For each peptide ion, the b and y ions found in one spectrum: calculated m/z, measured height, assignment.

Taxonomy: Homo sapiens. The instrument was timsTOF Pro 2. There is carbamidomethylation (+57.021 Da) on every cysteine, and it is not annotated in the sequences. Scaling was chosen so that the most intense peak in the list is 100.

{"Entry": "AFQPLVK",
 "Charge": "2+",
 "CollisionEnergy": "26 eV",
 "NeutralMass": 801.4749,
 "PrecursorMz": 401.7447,
 "peak_mz": [246.181,347.171,359.265,456.318,584.377,731.445],
 "RelativeIntensity": [88,53,54,100,54,24],
 "annotation": ["y2","b3","y3","y4","y5","y6"]}

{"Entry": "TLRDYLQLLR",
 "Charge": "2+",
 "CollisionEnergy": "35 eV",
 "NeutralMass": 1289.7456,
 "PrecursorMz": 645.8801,
 "peak_mz": [642.430,762.414,805.493,890.473,920.520,1003.557,1116.641],
 "RelativeIntensity": [96,19,100,53,18,42,18],
 "annotation": ["y5","b6","y6","b7","y7","b8","b9"]}

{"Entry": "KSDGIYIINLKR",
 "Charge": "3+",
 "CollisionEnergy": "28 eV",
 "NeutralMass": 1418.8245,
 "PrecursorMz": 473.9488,
 "peak_mz": [265.674,322.216,331.161,378.758,388.183,416.298,501.267,530.341,643.425,664.330,756.509,777.414,919.572],
 "RelativeIntensity": [33,39,42,6,15,7,33,68,100,50,47,28,7],
 "annotation": ["y4^2","y5^2","b3","y6^2","b4","y3","b5","y4","y5","b6","y6","b7","y7"]}

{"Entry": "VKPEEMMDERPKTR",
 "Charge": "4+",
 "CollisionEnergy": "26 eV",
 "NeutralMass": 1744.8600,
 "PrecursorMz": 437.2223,
 "peak_mz": [329.211,393.733,404.262,451.246,454.266,501.314,516.766,582.287,583.309,646.808,711.329,759.856],
 "RelativeIntensity": [17,100,17,60,13,24,40,17,17,10,14,17],
 "annotation": ["y5^2","y6^2","y3","y7^2","b4","y4","y8^2","y9^2","b5","y10^2","y11^2","y12^2"]}

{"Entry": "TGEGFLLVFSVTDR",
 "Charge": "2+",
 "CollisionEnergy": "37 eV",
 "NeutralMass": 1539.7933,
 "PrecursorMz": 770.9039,
 "peak_mz": [288.119,345.140,391.194,490.262,492.209,577.294,605.293,718.377,724.362,817.445,823.431,936.515,964.514,1049.599,1196.667,1251.662,1253.689,1382.731],
 "RelativeIntensity": [46,28,31,32,50,51,5,24,100,5,62,53,22,39,28,10,5,21],
 "annotation": ["b3","b4","y3","y4","b5","y5","b6","b7","y6","b8","y7","y8","b9","y9","y10","b12","y11","y12"]}

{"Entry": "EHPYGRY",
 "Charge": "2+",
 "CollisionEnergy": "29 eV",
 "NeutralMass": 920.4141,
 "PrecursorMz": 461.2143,
 "peak_mz": [267.109,338.182,364.162,395.204,558.267,655.320],
 "RelativeIntensity": [51,54,8,64,31,100],
 "annotation": ["b2","y2","b3","y3","y4","y5"]}